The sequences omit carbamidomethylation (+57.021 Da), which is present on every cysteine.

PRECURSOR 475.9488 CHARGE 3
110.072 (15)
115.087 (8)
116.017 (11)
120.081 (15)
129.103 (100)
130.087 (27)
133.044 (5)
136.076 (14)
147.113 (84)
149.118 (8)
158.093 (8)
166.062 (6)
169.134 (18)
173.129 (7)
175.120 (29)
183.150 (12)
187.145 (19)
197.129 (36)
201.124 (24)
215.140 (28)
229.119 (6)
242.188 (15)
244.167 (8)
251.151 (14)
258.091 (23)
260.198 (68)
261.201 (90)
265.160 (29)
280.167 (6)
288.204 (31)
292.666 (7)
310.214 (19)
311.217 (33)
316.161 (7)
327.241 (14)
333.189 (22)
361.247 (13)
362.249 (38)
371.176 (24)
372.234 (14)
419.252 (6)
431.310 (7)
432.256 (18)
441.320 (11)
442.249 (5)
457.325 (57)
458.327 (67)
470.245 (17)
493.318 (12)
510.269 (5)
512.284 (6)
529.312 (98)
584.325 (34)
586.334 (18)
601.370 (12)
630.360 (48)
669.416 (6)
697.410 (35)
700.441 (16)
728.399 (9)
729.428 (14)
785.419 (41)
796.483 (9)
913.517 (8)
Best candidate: KVVPCLVTPVTGR, very strong, 99%
PTMs: only the fixed ones
Monoisotopic mass: 1424.8174 Da
Matched intensity: 30%
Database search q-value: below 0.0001
Organism: Homo sapiens
Residues the ladder does not order: K1-V3, P4-C5, T11-G12
Matched peaks: 133.044 (immonium C(cam)) | 158.093 (y(1)-NH3) | 175.120 (y(1)) | 265.160 (y(5) 2+) | 292.666 (b(5) 2+) | 310.214 (b(3)-NH3) | 316.161 (y(3)-NH3) | 327.241 (b(3)) | 333.189 (y(3)) | 371.176 (PCL internal) | 432.256 (y(4)) | 470.245 (VPCL internal) | 512.284 (y(5)-NH3) | 529.312 (y(5)) | 584.325 (b(5)) | 630.360 (y(6)) | 669.416 (a(6)) | 697.410 (b(6)) | 729.428 (y(7)) | 796.483 (b(7))

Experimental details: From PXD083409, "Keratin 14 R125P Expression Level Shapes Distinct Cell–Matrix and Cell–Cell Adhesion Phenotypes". Organism: Homo sapiens. Sample conditions: material: integrin adhesion complexes from keratinocytes; time: 72 h culture; extract: DTBP-crosslinked integrin adhesion complex isolation, in-gel trypsin digestion. Protease: trypsin. Spectra were acquired on Q Exactive HF.